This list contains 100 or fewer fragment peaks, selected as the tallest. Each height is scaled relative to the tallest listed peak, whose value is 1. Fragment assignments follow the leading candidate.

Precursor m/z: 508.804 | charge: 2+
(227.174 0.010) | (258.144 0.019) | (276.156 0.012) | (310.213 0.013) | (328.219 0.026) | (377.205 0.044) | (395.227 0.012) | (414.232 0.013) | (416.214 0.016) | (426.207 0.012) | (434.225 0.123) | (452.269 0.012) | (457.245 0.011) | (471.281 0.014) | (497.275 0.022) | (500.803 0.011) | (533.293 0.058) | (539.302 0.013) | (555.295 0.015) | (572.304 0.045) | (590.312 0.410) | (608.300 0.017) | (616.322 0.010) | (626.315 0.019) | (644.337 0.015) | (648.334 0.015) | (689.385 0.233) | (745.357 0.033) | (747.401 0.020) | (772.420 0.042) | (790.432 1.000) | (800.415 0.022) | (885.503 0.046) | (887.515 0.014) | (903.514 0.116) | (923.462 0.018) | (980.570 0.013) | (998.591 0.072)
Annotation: y2 +EK = 276.156; y3 +T = 377.205; y4 +G = 434.225; y5 +V = 533.293; y6 +G = 590.312; y7 +V = 689.385; y8 +T = 790.432; y9 +I = 903.514; b2 +II = 227.174; b3 +T = 328.219; y2-H2O = 258.144; y4-H2O = 416.214; y6-H2O = 572.304; y8-H2O = 772.420; y9-H2O = 885.503; b3-H2O = 310.213
Peptide call: IITVGVGTEK 0.99
Mods: none | Monoisotopic mass: 1015.5914 Da | Bond coverage: 8 of 9 | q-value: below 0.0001 | Order not shown by the fragments: E9-K10

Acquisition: The sample comes from Flavobacterium johnsoniae. The protein sample was treated with trypsin for digestion. Analysis was carried out on timsTOF Pro.